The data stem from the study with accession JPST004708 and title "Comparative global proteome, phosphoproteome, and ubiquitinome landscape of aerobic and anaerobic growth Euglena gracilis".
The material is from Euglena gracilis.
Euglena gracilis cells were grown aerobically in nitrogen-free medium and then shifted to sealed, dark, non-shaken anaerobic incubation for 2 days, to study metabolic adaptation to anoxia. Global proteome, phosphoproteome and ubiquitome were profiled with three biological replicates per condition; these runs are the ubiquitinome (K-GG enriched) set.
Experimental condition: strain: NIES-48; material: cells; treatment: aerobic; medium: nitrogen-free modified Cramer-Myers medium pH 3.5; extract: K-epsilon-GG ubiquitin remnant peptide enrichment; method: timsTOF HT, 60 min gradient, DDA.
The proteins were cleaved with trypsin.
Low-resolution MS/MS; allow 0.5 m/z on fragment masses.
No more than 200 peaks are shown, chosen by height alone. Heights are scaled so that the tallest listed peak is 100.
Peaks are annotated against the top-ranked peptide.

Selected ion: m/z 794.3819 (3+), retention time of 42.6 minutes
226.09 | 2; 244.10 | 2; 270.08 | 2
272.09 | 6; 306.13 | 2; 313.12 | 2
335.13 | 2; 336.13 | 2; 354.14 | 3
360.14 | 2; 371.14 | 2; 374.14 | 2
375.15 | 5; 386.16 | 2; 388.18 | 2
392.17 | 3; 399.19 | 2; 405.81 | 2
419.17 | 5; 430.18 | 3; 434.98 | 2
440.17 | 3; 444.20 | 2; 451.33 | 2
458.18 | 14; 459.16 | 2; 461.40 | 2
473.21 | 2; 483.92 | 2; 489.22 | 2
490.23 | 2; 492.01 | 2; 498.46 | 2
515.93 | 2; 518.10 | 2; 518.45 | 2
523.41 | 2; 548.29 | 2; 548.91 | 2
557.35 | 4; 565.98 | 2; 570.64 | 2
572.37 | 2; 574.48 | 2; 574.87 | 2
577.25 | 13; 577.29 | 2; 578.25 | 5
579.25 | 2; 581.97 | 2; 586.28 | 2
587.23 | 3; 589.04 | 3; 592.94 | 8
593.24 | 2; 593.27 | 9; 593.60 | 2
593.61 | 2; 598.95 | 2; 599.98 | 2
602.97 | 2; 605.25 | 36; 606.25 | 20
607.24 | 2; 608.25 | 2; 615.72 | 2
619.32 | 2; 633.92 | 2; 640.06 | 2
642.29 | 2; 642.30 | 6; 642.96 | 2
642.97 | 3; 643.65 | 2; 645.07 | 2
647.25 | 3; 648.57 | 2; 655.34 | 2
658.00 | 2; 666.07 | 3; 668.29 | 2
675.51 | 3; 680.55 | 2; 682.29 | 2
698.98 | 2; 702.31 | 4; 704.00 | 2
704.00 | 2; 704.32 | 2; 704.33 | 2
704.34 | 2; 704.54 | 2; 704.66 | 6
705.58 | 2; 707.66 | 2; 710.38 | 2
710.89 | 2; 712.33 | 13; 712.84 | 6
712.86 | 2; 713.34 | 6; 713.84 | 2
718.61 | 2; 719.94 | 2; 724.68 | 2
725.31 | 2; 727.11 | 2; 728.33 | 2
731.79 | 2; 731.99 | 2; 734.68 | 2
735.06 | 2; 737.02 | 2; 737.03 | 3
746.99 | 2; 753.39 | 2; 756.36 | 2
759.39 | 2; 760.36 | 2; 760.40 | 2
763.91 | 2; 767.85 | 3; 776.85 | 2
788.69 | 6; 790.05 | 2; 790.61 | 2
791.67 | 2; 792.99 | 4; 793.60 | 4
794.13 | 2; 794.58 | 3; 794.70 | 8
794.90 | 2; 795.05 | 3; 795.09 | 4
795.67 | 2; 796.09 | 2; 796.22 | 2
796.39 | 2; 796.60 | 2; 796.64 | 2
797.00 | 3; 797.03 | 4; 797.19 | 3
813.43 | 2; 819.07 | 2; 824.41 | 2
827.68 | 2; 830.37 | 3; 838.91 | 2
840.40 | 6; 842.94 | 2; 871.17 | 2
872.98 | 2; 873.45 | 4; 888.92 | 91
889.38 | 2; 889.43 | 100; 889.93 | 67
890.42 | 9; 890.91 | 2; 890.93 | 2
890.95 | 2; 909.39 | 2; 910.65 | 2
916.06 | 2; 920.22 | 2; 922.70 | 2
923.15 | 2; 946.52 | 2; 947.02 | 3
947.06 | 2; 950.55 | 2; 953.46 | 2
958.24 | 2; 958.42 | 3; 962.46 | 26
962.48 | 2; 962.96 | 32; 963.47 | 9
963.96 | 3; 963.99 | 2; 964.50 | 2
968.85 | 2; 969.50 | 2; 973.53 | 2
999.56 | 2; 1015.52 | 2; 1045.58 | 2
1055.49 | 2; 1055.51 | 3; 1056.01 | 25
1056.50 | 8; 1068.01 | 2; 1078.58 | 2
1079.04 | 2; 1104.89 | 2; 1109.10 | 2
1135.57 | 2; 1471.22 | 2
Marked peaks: 458.18 y4 or b4 | 577.25 b11++ or a5 | 593.27 y17+++ | 605.25 b5 | 702.31 b6 | 712.33 y13++ | 759.39 b7 | 830.37 b8 | 840.40 y16++ | 889.43 y17++ | 958.42 b9 | 962.46 y18++ or b18++ | 1056.01 y19++
Leading candidate: DGVWFPGAQPPAHLTGEYPADR (confident, 99%)
Mods: none
Theoretical neutral mass: 2380.1236 Da
Precursor error: +0.1 ppm
Matched intensity: 28%
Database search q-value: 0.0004
Observed mass: 2380.124 Da